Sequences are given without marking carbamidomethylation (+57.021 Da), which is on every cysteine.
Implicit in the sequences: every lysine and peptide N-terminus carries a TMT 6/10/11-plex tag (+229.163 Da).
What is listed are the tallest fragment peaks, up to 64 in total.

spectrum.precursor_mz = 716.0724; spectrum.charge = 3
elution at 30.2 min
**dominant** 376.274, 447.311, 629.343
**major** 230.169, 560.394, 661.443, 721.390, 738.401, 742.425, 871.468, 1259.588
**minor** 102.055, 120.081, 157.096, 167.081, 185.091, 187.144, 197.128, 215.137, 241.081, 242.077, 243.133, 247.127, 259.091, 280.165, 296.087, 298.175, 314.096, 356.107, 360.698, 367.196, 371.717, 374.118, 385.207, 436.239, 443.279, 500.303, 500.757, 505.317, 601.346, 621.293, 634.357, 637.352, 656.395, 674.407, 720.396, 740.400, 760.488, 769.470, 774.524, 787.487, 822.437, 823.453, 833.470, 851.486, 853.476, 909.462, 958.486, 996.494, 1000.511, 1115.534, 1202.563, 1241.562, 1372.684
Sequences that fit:
1) AAAGELEEDSGLLTLAK 0.99
Chemical formula: C88[13C]8H162N20[15N]2O32 | Precursor mass error: +0.9 ppm | Matched intensity: 62% | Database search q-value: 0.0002 | Measured neutral mass: 2145.195 Da | Residues the ladder does not order: A1-A3
Labelled peaks: immonium E (102.055), internal-LT-CO (187.144), internal-LT-H2O (197.128), internal-LT (215.137), whole tag (230.169), internal-EE-H2O (241.081), internal-EL (243.133), internal-EE (259.091), internal-EED-H2O (356.107), internal-EED (374.118), y1 (376.274), b3 (443.279), y2 (447.311), b4 (500.303), y3 (560.394), a5 (601.346), b5 (629.343), y4 (661.443), b6 (742.425), y5 (774.524), b7 (871.468), b8 (1000.511), b9 (1115.534), b10 (1202.563), b11 (1259.588), b12 (1372.684)

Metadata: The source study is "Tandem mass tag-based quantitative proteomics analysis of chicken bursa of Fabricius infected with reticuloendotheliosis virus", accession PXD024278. The biological source of the sample is Gallus gallus. Recorded for this sample: strain: specific-pathogen-free chicken; material: bursa of Fabricius; fraction: 5. Protease used: trypsin. Which instrument and fragmentation? Q Exactive Plus and HCD.